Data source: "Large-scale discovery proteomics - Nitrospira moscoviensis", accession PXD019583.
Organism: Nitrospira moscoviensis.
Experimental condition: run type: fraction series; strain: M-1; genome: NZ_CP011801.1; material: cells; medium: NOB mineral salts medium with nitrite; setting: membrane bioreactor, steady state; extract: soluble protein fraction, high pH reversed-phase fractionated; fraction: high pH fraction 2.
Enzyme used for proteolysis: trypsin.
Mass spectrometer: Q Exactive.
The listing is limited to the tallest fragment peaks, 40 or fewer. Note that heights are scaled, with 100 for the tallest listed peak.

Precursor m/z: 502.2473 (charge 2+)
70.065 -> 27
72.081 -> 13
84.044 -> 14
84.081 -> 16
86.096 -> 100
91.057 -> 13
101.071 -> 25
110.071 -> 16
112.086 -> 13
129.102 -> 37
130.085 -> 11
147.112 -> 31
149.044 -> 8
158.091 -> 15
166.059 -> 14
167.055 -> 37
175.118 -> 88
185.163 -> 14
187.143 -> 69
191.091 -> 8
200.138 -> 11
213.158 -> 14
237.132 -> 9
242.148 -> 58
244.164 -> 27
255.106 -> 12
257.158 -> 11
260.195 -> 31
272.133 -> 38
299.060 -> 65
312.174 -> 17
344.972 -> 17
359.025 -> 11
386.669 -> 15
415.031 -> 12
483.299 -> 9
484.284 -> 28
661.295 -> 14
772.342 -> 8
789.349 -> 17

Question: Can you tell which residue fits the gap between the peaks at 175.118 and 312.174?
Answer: The residue mass of histidine (H) is 137.059, which matches the gap of 137.056.

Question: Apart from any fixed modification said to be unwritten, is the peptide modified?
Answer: No modifications to list.

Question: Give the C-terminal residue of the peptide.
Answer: Arginine (R).

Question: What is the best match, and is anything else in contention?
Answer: TIQGYEHR (95%)

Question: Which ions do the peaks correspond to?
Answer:
m/z 84.044: E-H2O immonium
m/z 86.096: L/I immonium
m/z 101.071: Q immonium
m/z 110.071: H immonium
m/z 112.086: R-NH3 immonium
m/z 158.091: y1-NH3
m/z 175.118: y1
m/z 187.143: a2
m/z 312.174: y2
m/z 386.669: y6-NH3(2+)
m/z 661.295: y5
m/z 772.342: y6-NH3
m/z 789.349: y6

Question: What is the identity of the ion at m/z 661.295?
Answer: m/z 661.295 corresponds to y5, i.e. the last 5 residues (GYEHR), charge 1+.

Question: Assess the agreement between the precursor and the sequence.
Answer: With a calculated m/z of 502.2514, the error comes to -8.2 ppm.

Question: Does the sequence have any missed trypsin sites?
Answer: None.